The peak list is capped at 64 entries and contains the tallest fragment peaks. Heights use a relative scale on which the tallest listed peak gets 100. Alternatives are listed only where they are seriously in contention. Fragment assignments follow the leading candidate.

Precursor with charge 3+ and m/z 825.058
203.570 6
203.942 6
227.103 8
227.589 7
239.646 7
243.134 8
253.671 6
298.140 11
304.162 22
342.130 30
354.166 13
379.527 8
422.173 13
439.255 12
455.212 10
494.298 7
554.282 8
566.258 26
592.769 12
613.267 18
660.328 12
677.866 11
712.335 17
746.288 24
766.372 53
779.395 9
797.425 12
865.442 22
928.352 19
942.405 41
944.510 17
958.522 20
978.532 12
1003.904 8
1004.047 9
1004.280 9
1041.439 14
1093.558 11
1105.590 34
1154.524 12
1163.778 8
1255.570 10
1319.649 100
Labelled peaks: [(304.162, "y2 +ER"), (566.258, "y4 +FD"), (766.372, "y6 +TV"), (865.442, "y7 +V"), (978.532, "y8 +L"), (1093.558, "y9 +D"), (1319.649, "y11 +PE"), (660.328, "y11^2"), (928.352, "b8"), (1041.439, "b9 +L"), (1154.524, "b10 +I"), (227.103, "internal PE"), (243.134, "internal EL"), (342.130, "internal PED"), (455.212, "internal IPED"), (554.282, "internal PEDLV")]
Peptide call: AFM(ox)DGFNELIPEDLVTVFDER
Estimated confidence: 90%
Modifications: oxidation on M3; Chemical formula: C111H165N25O37S; Intensity explained: 51%; Backbone bonds with an ion: 9 of 20; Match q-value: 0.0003; Protein match: E3 ubiquitin-protein ligase RSP5 (RSP5, P39940); Species: Saccharomyces cerevisiae; Stretches of unproven order: A1-E8, P11-E12, T16-V17, F18-D19, E20-R21

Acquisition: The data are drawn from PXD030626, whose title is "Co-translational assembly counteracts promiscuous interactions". Biological source: Saccharomyces cerevisiae. Experimental condition: material: affinity pull-down eluate. Proteins were digested with trypsin. What were the spectra measured on? Orbitrap Fusion Lumos. Fragments with a clear isotope pattern were recalculated as singly charged ions.